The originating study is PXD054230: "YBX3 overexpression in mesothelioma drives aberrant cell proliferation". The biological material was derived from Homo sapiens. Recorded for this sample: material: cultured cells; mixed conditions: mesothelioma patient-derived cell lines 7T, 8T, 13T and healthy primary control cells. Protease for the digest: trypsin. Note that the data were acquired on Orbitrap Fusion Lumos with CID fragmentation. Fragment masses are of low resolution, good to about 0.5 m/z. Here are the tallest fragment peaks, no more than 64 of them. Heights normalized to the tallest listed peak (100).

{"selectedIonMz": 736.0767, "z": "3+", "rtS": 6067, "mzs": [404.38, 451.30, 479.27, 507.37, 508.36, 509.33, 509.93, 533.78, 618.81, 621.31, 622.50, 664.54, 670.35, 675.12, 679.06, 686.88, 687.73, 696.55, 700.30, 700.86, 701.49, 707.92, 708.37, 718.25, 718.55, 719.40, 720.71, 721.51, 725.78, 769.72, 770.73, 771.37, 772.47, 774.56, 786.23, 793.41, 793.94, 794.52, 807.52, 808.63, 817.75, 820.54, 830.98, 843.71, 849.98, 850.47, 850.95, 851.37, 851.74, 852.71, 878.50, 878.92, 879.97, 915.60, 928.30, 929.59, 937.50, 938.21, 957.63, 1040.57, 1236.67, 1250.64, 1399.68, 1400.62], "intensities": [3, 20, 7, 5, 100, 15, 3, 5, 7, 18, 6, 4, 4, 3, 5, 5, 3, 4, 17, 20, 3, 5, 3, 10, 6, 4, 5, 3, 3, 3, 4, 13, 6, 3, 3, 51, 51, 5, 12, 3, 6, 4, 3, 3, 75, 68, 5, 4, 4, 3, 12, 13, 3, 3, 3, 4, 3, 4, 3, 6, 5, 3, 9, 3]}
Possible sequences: {"[TMTpro]-FVGYPGDPVYWLGK[TMTpro]": 0.99}
Mods: a TMTpro tag on the N-terminus and a TMTpro tag on K14
Calculated monoisotopic mass: 2205.2120 Da
Backbone bonds with an ion: 7 of 13
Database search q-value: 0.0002
Taxon: Homo sapiens
Observed mass: 2205.208 Da
Ion assignments: 451.30 = y1; 508.36 = y2; 621.31 = y3; 807.52 = y4; 718.25 = y10++; 771.37 = b4; 1040.57 = b7; 1236.67 = b9; 618.81 = b9++; 1399.68 = b10; 700.86 = b10++; 793.41 = b11++; 849.98 = b12++; 878.92 = b13++; 509.33 = y2 iso1; 622.50 = y3 iso1; 772.47 = b4 iso1; 808.63 = y4 iso1; 1400.62 = b10 iso1